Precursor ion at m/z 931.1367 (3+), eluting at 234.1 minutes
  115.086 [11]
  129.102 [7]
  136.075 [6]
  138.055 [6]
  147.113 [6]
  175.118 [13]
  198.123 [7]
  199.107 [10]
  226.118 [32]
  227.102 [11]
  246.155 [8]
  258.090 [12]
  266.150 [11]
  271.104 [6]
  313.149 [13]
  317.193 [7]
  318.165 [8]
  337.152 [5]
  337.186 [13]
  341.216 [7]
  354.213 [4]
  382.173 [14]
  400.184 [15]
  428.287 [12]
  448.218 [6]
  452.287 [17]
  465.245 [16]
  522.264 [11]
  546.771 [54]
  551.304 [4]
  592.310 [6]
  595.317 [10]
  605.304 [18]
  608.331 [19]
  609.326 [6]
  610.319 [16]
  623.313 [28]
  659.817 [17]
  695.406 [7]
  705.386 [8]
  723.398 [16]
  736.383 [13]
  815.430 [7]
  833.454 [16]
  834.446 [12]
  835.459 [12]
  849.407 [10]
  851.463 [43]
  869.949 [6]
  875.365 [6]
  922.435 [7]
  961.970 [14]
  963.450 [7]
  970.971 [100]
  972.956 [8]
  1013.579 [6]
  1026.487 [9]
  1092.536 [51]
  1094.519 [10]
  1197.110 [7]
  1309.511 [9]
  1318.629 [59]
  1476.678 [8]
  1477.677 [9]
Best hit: PQSSPLLQPPAAQGTPEPC[Carbamidomethyl]VQGPHAAR
Estimated confidence: 99%
Competing matches: none close
Modified residues: carbamidomethylation on C19
Chemical formula: C120H191N37O38S
Precursor error: +0.4 ppm
Intensity explained: 73%
Bonds covered: 16 of 26
From protein: IQ domain-containing protein N (IQCN, Q9H0B3)
Location: 205-231
Measured neutral mass: 2790.388 Da
Peak annotations:
  115.086 [11] [?]
  129.102 [7] [?]
  136.075 [6] [?]
  138.055 [6] [?]
  147.113 [6] [?]
  175.118 [13] [y1]
  198.123 [7] [a2]
  199.107 [10] [internal-TP]
  226.118 [32] [b2]
  227.102 [11] [internal-PE]
  246.155 [8] [y2]
  258.090 [12] [internal-PC[Carbamidomethyl]]
  266.150 [11] [internal-PPA]
  271.104 [6] [?]
  313.149 [13] [b3]
  317.193 [7] [y3]
  318.165 [8] [?]
  337.152 [5] [?]
  337.186 [13] [internal-PPAA]
  341.216 [7] [?]
  354.213 [4] [?]
  382.173 [14] [b4-H2O]
  400.184 [15] [b4]
  428.287 [12] [?]
  448.218 [6] [?]
  452.287 [17] [internal-PLLQ]
  465.245 [16] [internal-PPAAQ]
  522.264 [11] [internal-PPAAQG]
  546.771 [54] [y10^2+]
  551.304 [4] [y5]
  592.310 [6] [b6-H2O]
  595.317 [10] [?]
  605.304 [18] [?]
  608.331 [19] [y6]
  609.326 [6] [?]
  610.319 [16] [b6]
  623.313 [28] [?]
  659.817 [17] [y12^2+]
  695.406 [7] [a7]
  705.386 [8] [b7-H2O]
  723.398 [16] [b7]
  736.383 [13] [y7]
  815.430 [7] [?]
  833.454 [16] [b8-H2O]
  834.446 [12] [?]
  835.459 [12] [y8]
  849.407 [10] [?]
  851.463 [43] [b8]
  869.949 [6] [?]
  875.365 [6] [?]
  922.435 [7] [y18^2+]
  961.970 [14] [y19-H2O^2+]
  963.450 [7] [?]
  970.971 [100] [y19^2+]
  972.956 [8] [?]
  1013.579 [6] [?]
  1026.487 [9] [y20-NH3^2+]
  1092.536 [51] [y10]
  1094.519 [10] [?]
  1197.110 [7] [?]
  1309.511 [9] [?]
  1318.629 [59] [y12]
  1476.678 [8] [?]
  1477.677 [9] [?]

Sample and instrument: In terms of species, the sample is from Homo sapiens. The sample: material: ejaculated spermatozoa. Proteins were cut into peptides with trypsin. The experiment used HCD for fragmentation.